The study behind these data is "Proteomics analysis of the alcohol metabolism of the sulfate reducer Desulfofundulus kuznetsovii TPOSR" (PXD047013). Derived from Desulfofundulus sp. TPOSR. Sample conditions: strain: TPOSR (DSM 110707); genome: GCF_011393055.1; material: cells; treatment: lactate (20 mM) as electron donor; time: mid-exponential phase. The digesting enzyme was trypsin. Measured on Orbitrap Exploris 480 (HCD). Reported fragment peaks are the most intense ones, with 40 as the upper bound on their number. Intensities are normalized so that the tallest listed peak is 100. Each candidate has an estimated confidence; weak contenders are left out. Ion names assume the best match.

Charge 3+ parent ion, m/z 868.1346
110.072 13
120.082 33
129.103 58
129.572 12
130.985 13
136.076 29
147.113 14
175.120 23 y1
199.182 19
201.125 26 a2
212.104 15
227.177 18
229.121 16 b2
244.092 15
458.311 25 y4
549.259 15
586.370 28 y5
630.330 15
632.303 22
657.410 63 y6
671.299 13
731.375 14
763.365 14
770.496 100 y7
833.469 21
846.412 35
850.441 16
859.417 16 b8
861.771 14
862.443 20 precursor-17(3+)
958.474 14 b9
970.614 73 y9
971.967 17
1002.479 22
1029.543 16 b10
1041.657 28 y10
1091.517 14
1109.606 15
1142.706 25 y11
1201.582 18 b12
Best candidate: EVATKTNDVAGDGTTTATVLAQAIVR
Confidence: 0.90
Formula: C109H188N32O41
Bond coverage: 13 of 25
Observed mass: 2601.382 Da